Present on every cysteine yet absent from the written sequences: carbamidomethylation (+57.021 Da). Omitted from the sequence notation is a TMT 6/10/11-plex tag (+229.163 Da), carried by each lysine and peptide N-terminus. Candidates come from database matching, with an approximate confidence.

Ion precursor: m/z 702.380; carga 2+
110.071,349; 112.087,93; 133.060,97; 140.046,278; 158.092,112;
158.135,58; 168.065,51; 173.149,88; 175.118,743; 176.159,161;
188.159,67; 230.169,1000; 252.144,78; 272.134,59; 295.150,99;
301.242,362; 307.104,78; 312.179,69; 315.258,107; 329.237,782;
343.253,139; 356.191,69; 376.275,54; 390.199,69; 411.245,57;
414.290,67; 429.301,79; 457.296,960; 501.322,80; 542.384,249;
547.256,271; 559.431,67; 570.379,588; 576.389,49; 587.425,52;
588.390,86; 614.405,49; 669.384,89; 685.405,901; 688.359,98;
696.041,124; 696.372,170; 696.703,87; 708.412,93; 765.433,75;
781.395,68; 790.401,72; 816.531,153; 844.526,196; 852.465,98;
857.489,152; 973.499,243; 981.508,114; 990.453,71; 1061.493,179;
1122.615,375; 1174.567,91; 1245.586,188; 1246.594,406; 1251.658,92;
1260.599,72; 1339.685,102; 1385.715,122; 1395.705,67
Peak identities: 112.087 -> imm R-NH3, 158.092 -> y1-NH3, 175.118 -> y1, 230.169 -> cleaved tag, 272.134 -> y3-NH3, 315.258 -> a1, 343.253 -> b1, 414.290 -> b2, 501.322 -> b3, 547.256 -> y6, 614.405 -> b4, 857.489 -> b6, 990.453 -> y10, 1061.493 -> y11
Plausible peptides:
#1 IASIQDNGSGGR | 90%
Modified residues: only the fixed ones
Bonds covered: 6 of 11
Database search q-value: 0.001
Precursor neutral mass: 1402.745 Da

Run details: Biological source: Nematostella vectensis. Recorded for this sample: material: decellularized mesoglea (extracellular matrix). Protease for the digest: trypsin. The spectra were recorded on Q Exactive.